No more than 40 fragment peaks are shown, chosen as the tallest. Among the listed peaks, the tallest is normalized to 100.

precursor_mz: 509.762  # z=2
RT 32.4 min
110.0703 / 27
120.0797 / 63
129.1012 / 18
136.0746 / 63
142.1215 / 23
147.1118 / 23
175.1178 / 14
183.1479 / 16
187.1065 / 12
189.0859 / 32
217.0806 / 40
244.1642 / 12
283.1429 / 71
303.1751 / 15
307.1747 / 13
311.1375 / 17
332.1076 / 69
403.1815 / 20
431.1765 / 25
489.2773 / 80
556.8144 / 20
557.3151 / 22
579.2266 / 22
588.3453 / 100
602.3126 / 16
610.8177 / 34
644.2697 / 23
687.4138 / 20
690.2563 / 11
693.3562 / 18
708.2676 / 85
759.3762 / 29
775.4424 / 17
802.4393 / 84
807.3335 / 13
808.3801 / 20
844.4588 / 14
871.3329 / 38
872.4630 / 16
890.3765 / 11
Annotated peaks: {"y1": 175.12, "a2": 189.09, "b2": 217.08, "y3": 303.18, "b3": 332.11, "a4": 403.18, "b4": 431.18, "y5": 489.28, "y6": 588.35, "y7": 687.41, "y8": 802.44}
Leading candidate: SEDVVSVAGR
Chance of being right: 99%
Mods: none
Monoisotopic mass: 1017.5091 Da
Matched intensity: 39%
Neutral mass: 1017.509 Da

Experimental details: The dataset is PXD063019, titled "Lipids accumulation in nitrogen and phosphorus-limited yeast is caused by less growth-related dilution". Species listed for the study: Yarrowia lipolytica and Rhodotorula toruloides. Recorded for this sample: strain: IFO0880; material: cells; method: label-free data-dependent acquisition, Orbitrap Fusion Lumos. The proteins had been digested by trypsin. MS2 fragmentation method: HCD.